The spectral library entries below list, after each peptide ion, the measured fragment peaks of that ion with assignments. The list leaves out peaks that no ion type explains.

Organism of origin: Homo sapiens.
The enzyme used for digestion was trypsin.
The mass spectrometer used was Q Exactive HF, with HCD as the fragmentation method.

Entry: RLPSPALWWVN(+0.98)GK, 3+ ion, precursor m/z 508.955
129.103	51	y1-H2O
147.113	47	y1
159.093	89	imm(W)
175.119	64	b3-H2O++
204.136	41	y2
319.164	42	y3
418.234	38	y4
436.268	28	b4-H2O
454.278	39	b4
594.378	36	a6
604.316	62	y5
622.372	100	b6
707.464	32	a7
735.456	50	b7
790.395	36	y6
Probability: 0.99